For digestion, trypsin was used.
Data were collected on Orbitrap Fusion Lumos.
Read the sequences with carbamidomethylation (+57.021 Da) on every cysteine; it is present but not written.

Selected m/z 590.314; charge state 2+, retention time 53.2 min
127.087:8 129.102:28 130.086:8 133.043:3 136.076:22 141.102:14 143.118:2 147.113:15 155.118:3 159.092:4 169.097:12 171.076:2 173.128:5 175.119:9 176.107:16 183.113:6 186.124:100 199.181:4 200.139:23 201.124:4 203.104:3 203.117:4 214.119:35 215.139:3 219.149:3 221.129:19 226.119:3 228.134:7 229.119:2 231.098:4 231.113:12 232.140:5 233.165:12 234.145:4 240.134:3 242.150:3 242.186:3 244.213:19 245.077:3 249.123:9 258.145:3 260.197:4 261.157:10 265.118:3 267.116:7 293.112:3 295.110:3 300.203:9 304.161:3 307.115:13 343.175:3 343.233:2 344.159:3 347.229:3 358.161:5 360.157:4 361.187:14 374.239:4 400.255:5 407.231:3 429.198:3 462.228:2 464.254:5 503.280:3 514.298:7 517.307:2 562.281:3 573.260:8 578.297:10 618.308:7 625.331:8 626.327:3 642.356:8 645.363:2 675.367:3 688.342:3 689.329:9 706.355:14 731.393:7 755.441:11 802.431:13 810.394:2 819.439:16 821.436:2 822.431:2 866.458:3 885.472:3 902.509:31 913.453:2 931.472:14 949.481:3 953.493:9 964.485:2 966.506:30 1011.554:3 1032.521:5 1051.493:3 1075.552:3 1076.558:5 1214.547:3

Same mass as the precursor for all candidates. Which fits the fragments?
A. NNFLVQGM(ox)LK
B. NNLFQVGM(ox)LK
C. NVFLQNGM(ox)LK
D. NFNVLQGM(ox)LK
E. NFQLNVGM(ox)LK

The answer is NVFLQNGM(ox)LK, option C. b and y ions with a match: 4 for A, 4 for B, 10 for C, 4 for D and 4 for E.

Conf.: confident
Ions assigned: 147.113 (y1); 260.197 (y2); 407.231 (y3); 464.254 (y4); 578.297 (y5); 706.355 (y6); 819.439 (y7); 966.506 (y8); 214.119 (b2); 361.187 (b3); 129.102 (y1-H2O); 130.086 (y1-NH3); 242.186 (y2-H2O); 343.233 (y3-CH4SO); 400.255 (y4-CH4SO); 514.298 (y5-CH4SO); 642.356 (y6-CH4SO); 689.329 (y6-NH3); 755.441 (y7-CH4SO); 902.509 (y8-CH4SO); 949.481 (y8-NH3); 343.175 (b3-H2O); 344.159 (b3-NH3); 186.124 (a2)